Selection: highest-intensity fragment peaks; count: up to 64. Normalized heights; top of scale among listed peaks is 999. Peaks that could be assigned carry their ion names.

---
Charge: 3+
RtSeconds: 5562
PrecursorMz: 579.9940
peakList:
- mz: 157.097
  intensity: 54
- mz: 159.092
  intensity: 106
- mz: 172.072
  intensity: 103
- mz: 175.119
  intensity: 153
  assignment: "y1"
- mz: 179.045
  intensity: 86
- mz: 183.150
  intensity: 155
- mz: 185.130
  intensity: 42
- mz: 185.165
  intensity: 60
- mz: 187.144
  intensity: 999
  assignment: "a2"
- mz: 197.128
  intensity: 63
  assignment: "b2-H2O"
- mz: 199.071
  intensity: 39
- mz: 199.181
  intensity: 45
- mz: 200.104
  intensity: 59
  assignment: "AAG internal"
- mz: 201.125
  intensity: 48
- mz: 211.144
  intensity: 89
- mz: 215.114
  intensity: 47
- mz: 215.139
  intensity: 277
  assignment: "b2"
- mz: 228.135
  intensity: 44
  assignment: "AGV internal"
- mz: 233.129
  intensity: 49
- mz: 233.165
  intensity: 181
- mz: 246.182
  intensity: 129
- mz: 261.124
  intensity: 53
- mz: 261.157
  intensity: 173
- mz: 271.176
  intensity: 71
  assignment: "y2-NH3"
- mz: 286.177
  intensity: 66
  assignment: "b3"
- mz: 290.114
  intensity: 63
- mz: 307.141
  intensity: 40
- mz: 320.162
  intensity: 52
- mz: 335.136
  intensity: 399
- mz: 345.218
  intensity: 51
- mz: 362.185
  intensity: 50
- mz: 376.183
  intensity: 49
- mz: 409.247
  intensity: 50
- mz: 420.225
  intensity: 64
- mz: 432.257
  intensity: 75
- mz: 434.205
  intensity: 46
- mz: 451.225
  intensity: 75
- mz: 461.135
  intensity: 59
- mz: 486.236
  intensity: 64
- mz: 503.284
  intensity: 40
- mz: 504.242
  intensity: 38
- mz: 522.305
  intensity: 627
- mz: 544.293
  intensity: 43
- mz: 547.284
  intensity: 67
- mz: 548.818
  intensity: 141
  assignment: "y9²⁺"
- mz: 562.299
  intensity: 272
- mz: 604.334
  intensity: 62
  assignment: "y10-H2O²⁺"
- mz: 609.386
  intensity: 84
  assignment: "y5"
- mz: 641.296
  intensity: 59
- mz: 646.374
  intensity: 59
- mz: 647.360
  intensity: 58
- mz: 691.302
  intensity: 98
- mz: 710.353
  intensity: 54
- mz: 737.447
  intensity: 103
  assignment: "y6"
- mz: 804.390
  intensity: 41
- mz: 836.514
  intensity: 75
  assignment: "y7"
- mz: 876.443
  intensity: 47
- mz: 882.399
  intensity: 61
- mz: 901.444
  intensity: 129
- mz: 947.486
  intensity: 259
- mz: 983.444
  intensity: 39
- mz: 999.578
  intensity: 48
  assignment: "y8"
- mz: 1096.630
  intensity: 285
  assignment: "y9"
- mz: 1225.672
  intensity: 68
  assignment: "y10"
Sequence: TLAAGVEPYVQHALLR (99%)
Modifications: none
Molecular formula: C79H128N22O22
Share of listed intensity explained: 36%
Cleavages seen: 9 of 15
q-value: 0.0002
Protein match: Nuclear pore complex protein Nup205 (A0A8R2M2J1)
Organism: Bombyx mori

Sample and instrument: Species of origin: Bombyx mori. Digestion protease: trypsin. Spectra from Orbitrap Exploris 480, fragmentation method HCD.